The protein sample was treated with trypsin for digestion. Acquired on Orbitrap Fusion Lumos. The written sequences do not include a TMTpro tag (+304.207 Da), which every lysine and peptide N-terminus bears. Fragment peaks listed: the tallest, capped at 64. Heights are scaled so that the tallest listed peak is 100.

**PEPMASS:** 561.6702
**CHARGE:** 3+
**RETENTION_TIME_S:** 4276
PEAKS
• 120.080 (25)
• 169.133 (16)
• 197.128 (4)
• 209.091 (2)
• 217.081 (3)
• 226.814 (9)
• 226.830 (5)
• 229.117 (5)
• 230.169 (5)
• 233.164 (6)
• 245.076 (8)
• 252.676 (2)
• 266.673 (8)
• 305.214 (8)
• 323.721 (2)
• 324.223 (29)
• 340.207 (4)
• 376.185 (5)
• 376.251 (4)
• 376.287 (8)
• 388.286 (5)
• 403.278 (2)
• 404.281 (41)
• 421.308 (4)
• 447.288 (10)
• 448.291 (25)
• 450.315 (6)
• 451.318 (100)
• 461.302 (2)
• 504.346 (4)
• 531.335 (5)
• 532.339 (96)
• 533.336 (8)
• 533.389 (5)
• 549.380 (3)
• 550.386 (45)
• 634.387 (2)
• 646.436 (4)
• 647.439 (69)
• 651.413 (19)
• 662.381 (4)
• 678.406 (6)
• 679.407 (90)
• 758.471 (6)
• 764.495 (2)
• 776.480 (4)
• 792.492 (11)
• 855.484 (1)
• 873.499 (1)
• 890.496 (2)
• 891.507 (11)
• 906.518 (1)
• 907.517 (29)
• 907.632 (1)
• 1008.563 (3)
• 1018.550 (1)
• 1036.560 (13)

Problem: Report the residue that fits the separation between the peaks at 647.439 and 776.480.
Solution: The residue matching the gap of 129.041 is glutamate (E), residue mass 129.043.

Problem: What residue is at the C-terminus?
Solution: It is lysine (K).

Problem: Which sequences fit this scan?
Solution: VQFIDEPVK
Confidence in the match: 0.99

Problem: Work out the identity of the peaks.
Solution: immonium F 120.080; int. PV-28 169.133; int. PV 197.128; int. DE-28 217.081; int. ID 229.117; int. DE 245.076; whole tag 305.214; y3(2+) 324.223; int. FID 376.185; a1 376.287; b1 404.281; y1 451.318; a2 504.346; b2 532.339; y2 550.386; y3 647.439; a3 651.413; b3-17 662.381; b3 679.407; y4-18 758.471; a4 764.495; y4 776.480; b4 792.492; y5-18 873.499; b5-17 890.496; y5 891.507; b5 907.517; a6 1008.563; b6-18 1018.550; b6 1036.560

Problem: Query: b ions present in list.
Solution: b1, b2, b3, b4, b5 and b6.